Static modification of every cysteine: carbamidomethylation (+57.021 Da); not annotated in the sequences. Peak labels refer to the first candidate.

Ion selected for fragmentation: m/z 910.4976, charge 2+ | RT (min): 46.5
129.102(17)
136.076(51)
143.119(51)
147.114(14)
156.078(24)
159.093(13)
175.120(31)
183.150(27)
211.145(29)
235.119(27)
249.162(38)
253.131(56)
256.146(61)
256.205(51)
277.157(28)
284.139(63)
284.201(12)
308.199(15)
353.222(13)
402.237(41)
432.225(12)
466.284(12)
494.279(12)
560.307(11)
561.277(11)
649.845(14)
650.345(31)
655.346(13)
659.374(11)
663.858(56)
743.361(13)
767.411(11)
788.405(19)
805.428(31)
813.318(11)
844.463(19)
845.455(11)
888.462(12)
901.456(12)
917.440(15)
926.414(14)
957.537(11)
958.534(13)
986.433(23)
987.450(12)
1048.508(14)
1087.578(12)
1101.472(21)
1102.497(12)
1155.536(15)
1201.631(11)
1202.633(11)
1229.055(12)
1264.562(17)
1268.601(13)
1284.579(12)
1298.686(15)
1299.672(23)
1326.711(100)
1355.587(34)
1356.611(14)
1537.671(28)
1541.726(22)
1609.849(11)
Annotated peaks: y1 +K 147.114 | y4 +PGT 402.237 | y6 +GT 560.307 | y7 +V 659.374 | y9 +GQ 844.463 | y10 +L 957.537 | y14 1326.711 | y14 2+ 663.858 | y16 +PW 1609.849 | y16 2+ 805.428 | b2 +PL 211.145 | b3 +P 308.199 | b4 +W 494.279 | y1-H2O 129.102 | y14-NH3 2+ 655.346 | a2 183.150 | a4 466.284 | W immonium 159.093 | y10 M+1 958.534
Proposed peptide: PLPWPGNTLGQVGTPGTK
How sure: firm
Modifications: none | Elemental formula: C83H130N22O24 | Mass error: +9.8 ppm | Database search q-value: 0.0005 | Source protein: GH3 domain-containing protein (GHDC, Q8N2G8) | Species: Homo sapiens | Measured neutral mass: 1818.981 Da | Residues the ladder does not order: P1-L2, P5-T8, G10-Q11, G13-T14, P15-T17

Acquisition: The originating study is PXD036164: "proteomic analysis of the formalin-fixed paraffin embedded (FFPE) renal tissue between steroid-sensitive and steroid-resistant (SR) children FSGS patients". The origin of the sample is Homo sapiens. Recorded for this sample: material: kidney biopsy, formalin-fixed paraffin-embedded; clinical group: focal segmental glomerulosclerosis (children). Digestion: trypsin. The instrument in this experiment was Q Exactive HF; ions were fragmented by HCD.